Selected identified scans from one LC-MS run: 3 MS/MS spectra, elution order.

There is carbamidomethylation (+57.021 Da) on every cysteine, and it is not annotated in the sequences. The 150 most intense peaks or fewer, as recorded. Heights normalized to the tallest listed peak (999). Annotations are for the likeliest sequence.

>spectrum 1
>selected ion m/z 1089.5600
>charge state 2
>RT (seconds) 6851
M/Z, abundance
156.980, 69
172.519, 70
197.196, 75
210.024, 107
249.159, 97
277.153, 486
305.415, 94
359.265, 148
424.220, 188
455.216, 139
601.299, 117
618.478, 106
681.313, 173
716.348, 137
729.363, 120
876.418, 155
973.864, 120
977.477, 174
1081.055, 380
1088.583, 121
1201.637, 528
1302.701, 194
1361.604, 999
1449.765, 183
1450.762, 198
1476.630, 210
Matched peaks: 359.265 (y3) | 1201.637 (y11) | 1302.701 (y12) | 1449.765 (y13) | 601.299 (b6) | 729.363 (b7) | 876.418 (b8) | 977.477 (b9) | 716.348 (b13++) | 1081.055 (prec-NH3++) | 455.216 (internal PEEV) | 1450.762 (y13 13C)
Top hit: VGSDNKQFTPEEVSAMVLVK
P(correct): 90%

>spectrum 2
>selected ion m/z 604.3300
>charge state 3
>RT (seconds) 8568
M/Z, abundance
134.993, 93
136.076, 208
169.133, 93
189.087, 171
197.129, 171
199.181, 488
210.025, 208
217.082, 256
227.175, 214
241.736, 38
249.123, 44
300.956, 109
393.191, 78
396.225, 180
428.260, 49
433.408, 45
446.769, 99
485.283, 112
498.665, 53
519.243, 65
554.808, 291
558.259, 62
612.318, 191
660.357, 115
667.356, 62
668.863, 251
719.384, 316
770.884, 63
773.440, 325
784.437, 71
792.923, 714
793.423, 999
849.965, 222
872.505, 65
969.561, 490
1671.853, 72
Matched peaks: 660.357 (y6) | 773.440 (y7) | 872.505 (y8) | 969.561 (y9) | 485.283 (y9++) | 217.082 (b2) | 558.259 (b5) | 189.087 (a2) | 396.225 (internal PLGQ)
Top hit: SEMPLGQVPVLEIDGVK
P(correct): 90%

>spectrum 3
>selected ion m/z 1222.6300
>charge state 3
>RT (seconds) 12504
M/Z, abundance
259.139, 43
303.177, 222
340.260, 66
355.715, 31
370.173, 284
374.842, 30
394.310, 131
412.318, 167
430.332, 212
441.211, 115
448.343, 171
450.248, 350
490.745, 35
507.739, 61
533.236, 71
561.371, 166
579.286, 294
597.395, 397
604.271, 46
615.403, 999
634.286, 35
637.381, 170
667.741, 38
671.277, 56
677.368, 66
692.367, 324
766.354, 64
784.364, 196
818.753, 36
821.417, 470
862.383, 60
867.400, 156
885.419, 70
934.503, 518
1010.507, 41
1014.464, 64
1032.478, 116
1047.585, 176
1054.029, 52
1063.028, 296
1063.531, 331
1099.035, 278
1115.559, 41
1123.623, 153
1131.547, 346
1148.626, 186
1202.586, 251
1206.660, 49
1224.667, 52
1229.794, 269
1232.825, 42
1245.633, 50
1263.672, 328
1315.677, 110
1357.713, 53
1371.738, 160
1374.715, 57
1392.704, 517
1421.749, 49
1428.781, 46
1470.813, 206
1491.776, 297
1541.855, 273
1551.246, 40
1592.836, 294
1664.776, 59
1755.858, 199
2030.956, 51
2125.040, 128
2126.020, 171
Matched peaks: 303.177 (y3) | 450.248 (y4) | 579.286 (y5) | 692.367 (y6) | 821.417 (y7) | 934.503 (y8) | 1047.585 (y9) | 1148.626 (y10) | 1263.672 (y11) | 1392.704 (y12) | 1491.776 (y13) | 1592.836 (y14) | 1755.858 (y15) | 2125.040 (y19) | 1063.028 (y19++) | 340.260 (b3) | 1123.623 (b11) | 1224.667 (b12) | 1371.738 (b13) | 1470.813 (b14) | 1541.855 (b15) | 1245.633 (y11-H2O) | 1054.029 (y19-H2O++) | 1206.660 (b12-H2O) | 370.173 (internal PSGQ) | 533.236 (internal PSGQY) | 634.286 (internal PSGQYT) | 1063.531 (y19++ 13C)
Top hit: ILLPPSACGTITFVAPSGQYTVEDTLLELEFAGR
P(correct): 99%

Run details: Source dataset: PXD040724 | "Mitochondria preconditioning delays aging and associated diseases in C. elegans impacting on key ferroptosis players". The sample under study is from Caenorhabditis elegans. About 4000 worms per sample lysed with a TissueLyser II, in-solution tryptic digestion, micro-SPE clean-up, LC-MS/MS on a Q Exactive. Sample conditions: material: whole worms; extract: tryptic digest of worm lysate. Proteins were digested with trypsin. Run on Q Exactive.